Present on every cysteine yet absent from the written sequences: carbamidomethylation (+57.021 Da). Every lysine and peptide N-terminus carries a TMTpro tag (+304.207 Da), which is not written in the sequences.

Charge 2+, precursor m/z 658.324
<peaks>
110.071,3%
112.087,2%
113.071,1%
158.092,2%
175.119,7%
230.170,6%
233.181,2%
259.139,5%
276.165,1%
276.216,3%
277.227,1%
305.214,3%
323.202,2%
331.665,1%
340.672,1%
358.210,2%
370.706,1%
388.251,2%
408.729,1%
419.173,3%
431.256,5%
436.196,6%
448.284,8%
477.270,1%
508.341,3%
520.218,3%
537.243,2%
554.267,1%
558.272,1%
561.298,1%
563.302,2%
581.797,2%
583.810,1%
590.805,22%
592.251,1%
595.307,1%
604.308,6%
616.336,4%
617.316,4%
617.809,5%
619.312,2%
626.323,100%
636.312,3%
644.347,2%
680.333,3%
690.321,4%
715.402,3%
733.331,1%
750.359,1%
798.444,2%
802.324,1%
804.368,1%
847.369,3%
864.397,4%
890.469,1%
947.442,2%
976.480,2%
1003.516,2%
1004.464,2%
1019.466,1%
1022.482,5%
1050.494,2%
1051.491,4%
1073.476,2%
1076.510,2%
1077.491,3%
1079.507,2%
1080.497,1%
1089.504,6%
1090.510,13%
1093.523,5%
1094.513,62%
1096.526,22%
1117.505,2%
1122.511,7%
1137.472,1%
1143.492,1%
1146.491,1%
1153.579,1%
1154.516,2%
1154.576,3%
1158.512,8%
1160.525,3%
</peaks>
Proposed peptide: M[Oxidation]NNVTCTR (0.90)
Modified residues: oxidation on M1
Formula: C45[13C]7H91N15[15N]2O18S2
Monoisotopic mass: 1314.6345 Da
Cleavages seen: 7 of 7
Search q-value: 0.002
Protein match: Fatty acid-binding protein 5 (FABP5, Q01469)
Location: 122-129
Termini: one end was not made by the enzyme
What each peak is:
y1 175.119
y2 276.165
y3 436.196
y4 537.243
y5 636.312
y6 750.359
y7 864.397
b3 680.333
y1-NH3 158.092
y2-NH3 259.139
y3-NH3 419.173
y4-NH3 520.218
y6-NH3 733.331
y7-NH3 847.369
b3-CH4SO 616.336
b4-CH4SO 715.402
b6-CH4SO 976.480
p-CH4SO++ 626.323
imm(R-NH3) 112.087
intact tag 305.214

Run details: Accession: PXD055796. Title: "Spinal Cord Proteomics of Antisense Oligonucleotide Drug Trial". The sample was prepared from Homo sapiens. Sample details: run type: fraction series; material: spinal cord tissue; extract: high-pH reversed-phase peptide fraction; fraction: 54. Proteins were digested with trypsin. Spectra from Orbitrap Astral, fragmentation method HCD.